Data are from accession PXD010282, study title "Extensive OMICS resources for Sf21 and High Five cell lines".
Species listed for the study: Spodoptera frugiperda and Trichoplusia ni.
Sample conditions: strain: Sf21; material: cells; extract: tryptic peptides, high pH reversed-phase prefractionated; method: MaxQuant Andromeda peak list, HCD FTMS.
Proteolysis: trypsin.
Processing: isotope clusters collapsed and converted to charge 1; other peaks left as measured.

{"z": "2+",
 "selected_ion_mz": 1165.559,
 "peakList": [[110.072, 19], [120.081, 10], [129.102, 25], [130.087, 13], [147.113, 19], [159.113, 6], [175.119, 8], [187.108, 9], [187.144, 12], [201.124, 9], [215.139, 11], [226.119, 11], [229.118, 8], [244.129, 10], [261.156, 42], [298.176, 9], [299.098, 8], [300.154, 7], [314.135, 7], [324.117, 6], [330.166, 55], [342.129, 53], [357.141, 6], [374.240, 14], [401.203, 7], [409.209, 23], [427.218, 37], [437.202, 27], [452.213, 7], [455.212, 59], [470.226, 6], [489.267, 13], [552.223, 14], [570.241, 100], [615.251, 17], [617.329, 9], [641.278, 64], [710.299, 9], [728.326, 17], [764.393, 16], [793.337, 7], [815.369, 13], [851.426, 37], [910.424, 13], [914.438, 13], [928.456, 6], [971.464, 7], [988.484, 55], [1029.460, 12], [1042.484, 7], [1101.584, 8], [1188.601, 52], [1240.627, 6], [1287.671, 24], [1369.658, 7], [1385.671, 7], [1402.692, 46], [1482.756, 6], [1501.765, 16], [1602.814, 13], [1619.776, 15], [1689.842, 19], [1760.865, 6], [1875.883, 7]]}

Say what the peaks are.
147.113 is y1; 261.156 is y2; 374.240 is y3; 489.267 is y4; 617.329 is y5; 764.393 is y6; 851.426 is y7; 988.484 is y8; 1188.601 is y10; 1287.671 is y11; 1402.692 is y12; 1501.765 is y13; 1602.814 is y14; 1689.842 is y15; 342.129 is b3; 455.212 is b4; 570.241 is b5; 641.278 is b6; 129.102 is y1-H2O; 130.087 is y1-NH3; 244.129 is y2-NH3; 971.464 is y8-NH3; 1385.671 is y12-NH3; 324.117 is b3-H2O; 437.202 is b4-H2O; 710.299 is b7-H2O; 910.424 is b9-H2O; 314.135 is a3; 427.218 is a4; 159.113 is internal-VS-CO; 187.108 is internal-VS; 187.144 is internal-TL-CO; 201.124 is internal-TV; 215.139 is internal-TL; 229.118 is internal-LD; 300.154 is internal-LDA; 330.166 is internal-TLD; 401.203 is internal-TLDA; 110.072 is imm H; 120.081 is imm F

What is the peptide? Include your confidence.
(pyro)-QETLDASTVDVSIHSFQDINK
Estimated confidence: confident
Also possible: none

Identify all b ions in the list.
b3, b4, b5 and b6.

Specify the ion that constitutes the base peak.
The m/z 570.241 peak is b5, meaning the first 5 residues (QETLD), charge 1+.

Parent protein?
Anillin isoform X1 (LOC118277085, A0A9R0EQY1, Spodoptera frugiperda), residues 295 to 315.